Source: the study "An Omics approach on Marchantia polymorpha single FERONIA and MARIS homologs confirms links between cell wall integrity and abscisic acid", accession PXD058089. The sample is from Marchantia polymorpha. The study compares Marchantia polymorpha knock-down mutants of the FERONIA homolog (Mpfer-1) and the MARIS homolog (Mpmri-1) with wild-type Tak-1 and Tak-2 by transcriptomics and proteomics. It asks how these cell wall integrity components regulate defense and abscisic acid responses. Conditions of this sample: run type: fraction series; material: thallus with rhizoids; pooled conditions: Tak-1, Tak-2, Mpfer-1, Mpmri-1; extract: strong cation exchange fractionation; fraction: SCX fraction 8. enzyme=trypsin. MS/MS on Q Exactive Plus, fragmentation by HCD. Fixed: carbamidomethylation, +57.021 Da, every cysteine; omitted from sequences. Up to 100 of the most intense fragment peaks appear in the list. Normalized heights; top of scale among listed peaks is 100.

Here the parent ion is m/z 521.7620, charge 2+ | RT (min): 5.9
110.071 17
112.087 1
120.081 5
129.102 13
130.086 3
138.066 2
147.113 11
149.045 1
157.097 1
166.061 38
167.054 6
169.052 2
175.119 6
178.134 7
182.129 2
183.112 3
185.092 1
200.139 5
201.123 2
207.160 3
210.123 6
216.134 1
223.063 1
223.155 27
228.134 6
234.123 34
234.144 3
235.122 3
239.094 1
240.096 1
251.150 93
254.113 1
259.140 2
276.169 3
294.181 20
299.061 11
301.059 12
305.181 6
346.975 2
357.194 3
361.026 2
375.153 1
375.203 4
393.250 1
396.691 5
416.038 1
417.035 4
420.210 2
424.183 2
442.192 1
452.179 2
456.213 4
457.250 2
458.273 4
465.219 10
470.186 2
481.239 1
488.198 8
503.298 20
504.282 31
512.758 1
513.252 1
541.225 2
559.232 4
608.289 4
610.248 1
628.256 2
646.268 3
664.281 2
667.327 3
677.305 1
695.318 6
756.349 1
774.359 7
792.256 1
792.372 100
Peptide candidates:
#1 LHPSSTDASK	99%
Modified residues: none
Calculated monoisotopic mass: 1041.5091 Da
Bond coverage: 8 of 9
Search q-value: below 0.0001
Order taken from the database: S5-T6
Peak annotations: 147.113 is y(1) +K, 234.144 is y(2) +S, 305.181 is y(3) +A, 420.210 is y(4) +D, 608.289 is y(6) +ST, 695.318 is y(7) +S, 792.372 is y(8) +P, 396.691 is y(8)²⁺, 465.219 is y(9)²⁺ +H, 251.150 is b(2) +LH, 129.102 is y(1)-H2O, 130.086 is y(1)-NH3, 216.134 is y(2)-H2O, 677.305 is y(7)-H2O, 774.359 is y(8)-H2O, 456.213 is y(9)-H2O²⁺, 223.155 is a(2), 512.758 is precursor-H2O²⁺, 513.252 is precursor-NH3²⁺, 157.097 is internal PS-CO, 185.092 is internal PS, 375.153 is internal STDA, 488.198 is internal PSSTD, 559.232 is internal PSSTDA, 110.071 is immonium H